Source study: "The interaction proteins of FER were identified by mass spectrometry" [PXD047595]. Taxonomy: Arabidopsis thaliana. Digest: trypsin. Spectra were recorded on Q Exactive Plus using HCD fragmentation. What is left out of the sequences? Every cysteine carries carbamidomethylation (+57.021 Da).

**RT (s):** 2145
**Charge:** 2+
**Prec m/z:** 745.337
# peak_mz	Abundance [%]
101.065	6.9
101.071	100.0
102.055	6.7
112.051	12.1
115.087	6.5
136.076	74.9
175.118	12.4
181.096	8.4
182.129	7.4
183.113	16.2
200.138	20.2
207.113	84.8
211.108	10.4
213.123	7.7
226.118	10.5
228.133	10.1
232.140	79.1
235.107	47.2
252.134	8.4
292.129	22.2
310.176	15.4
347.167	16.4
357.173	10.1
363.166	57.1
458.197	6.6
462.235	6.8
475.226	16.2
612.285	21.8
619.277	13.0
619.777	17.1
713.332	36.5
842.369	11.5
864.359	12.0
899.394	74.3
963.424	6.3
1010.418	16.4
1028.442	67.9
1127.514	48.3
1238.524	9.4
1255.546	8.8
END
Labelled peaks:
* 175.12 = y1
* 232.14 = y2
* 347.17 = y3
* 475.23 = y4
* 612.29 = y5
* 713.33 = y6
* 357.17 = y6^2+
* 842.37 = y7
* 899.39 = y8
* 1028.44 = y9
* 1127.51 = y10
* 235.11 = b2
* 363.17 = b3
* 462.24 = b4
* 458.20 = y4-17
* 1010.42 = y9-18
* 619.28 = y11-18^2+
* 619.78 = y11-17^2+
* 207.11 = a2
* 200.14 = internal QV-28
* 228.13 = internal QV
* 292.13 = internal YQ
* 101.07 = Imm-Q
* 102.06 = Imm-E
* 136.08 = Imm-Y
Best match: AYQVEGETHQDGR - 0.99
Mods: none; Monoisotopic mass: 1488.6593 Da; Explained intensity: 86%; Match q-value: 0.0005; Measured neutral mass: 1488.659 Da; Termini: one end was not made by the enzyme; Stretches of unproven order: A1-Y2